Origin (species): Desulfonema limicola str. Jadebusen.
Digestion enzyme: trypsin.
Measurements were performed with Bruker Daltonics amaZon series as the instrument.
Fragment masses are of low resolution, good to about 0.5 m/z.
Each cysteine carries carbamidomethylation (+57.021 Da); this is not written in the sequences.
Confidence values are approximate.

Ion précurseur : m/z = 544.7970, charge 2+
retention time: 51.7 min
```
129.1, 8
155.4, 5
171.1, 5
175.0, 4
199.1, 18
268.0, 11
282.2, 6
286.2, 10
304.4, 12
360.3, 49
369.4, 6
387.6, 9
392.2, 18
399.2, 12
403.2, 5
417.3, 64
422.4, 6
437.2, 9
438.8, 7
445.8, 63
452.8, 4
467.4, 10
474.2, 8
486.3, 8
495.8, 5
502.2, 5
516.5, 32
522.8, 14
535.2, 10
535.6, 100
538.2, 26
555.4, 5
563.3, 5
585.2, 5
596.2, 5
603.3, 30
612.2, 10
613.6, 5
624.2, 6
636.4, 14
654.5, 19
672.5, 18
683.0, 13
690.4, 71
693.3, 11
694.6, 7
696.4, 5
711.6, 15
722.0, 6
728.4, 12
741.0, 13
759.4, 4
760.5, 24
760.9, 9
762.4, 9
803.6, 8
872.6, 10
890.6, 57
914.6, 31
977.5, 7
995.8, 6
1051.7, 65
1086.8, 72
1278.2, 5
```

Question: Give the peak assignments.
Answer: 175.0 y1 | 360.3 y3 | 417.3 y4 | 516.5 y5 | 603.3 y6 | 690.4 y7 | 803.6 y8 | 890.6 y9 | 445.8 y9²⁺ | 199.1 b2 | 286.2 b3 | 486.3 b5 | 672.5 b7 | 914.6 b10 | 872.6 y9-H2O | 555.4 b6-H2O | 654.5 b7-H2O | 711.6 b8-H2O | 171.1 a2 | 399.2 b4 or y4-H2O | 535.6 parent-H2O²⁺

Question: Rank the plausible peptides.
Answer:
1) VVSISSVGGQR [99%]